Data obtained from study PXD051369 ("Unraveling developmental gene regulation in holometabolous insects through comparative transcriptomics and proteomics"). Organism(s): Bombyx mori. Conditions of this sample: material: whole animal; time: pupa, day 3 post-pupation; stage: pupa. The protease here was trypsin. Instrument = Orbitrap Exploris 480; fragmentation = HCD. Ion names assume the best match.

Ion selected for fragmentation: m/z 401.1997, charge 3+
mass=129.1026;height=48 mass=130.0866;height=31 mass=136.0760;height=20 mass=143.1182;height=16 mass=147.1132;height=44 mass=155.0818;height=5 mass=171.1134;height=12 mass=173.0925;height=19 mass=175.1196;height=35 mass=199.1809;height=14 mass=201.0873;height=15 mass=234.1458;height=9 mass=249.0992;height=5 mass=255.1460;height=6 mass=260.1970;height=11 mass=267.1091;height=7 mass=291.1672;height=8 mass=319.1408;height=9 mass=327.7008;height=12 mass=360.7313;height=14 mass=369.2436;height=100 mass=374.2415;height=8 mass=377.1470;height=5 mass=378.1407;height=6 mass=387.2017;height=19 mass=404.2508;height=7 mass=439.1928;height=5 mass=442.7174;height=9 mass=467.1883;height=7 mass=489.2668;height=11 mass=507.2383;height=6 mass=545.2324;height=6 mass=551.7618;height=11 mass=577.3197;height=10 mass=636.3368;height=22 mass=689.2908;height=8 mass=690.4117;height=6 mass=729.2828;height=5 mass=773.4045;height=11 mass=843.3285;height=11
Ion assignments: 147.1132 y1 +K; 260.1970 y2 +L; 374.2415 y3 +N; 489.2668 y4 +D; 636.3368 y5 +F; 773.4045 y6 +H; 387.2017 y6++; 551.7618 y9++ +AEE; 171.1134 b2 +VA; 129.1026 y1-H2O; 130.0866 y1-NH3; 442.7174 y7-H2O++; 507.2383 y8-H2O++; 143.1182 a2; 377.1470 int. FDN; 467.1883 int. AEEH
Peptide call: VAEEHFDNLK, probability 99%
PTMs: none; Monoisotopic mass: 1200.5775 Da; Backbone bonds with an ion: 8 of 9; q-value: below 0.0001; Species: Bombyx mori; Measured neutral mass: 1200.577 Da; Order taken from the database: none